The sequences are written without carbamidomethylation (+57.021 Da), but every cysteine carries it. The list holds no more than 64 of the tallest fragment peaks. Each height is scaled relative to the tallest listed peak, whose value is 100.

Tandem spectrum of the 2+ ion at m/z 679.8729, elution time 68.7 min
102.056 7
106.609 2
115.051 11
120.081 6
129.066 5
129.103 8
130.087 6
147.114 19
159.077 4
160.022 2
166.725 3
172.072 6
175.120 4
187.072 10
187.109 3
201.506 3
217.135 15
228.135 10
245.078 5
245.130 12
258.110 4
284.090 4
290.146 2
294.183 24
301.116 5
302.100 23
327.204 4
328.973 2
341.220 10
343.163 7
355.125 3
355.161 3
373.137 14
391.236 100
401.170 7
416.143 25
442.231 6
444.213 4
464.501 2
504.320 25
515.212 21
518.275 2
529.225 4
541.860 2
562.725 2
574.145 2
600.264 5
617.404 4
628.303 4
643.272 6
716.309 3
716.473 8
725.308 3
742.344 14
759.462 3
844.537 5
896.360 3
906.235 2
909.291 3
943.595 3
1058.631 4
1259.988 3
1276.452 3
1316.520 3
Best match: [+43.0058]-AGEDVQVLIPFK
Confidence: confident
Modified residues: carbamylation on the N-terminus | Formula: C62H99N15O19 | Calculated monoisotopic mass: 1357.7242 Da | Error: +5.2 ppm
Fragment ions: 391.236 (y_3); 416.143 (b_4); 504.320 (y_4); 294.183 (y_2); 302.100 (int GED); 515.212 (b_5); 147.114 (y_1); 217.135 (int PF-CO); 742.344 (b_7); 245.130 (int PF); 115.051 (b_1); 187.072 (int GE); 341.220 (int QVL); 228.135 (int VQ); 716.473 (y_6); 129.103 (y_1-H2O); 102.056 (imm. E); 401.170 (int GEDV); 343.163 (int DVQ); 172.072 (b_2); 643.272 (b_6); 130.087 (y_1-NH3); 442.231 (int DVQV); 120.081 (imm. F); 844.537 (y_7); 301.116 (b_3); 245.078 (int ED); 284.090 (int GED-H2O); 159.077 (int GE-CO); 327.204 (int VQV); 617.404 (y_5); 1058.631 (y_9); 943.595 (y_8); 725.308 (b_7-NH3)

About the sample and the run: Material from Homo sapiens was analysed. Sample conditions: clinical group: histologically normal; time: adult; material: heart; extract: basic reversed-phase peptide fractionation; method: basic reversed-phase fractionation, LTQ Orbitrap Velos; fraction: 22. Cleavage enzyme: trypsin. Dissociation method: HCD.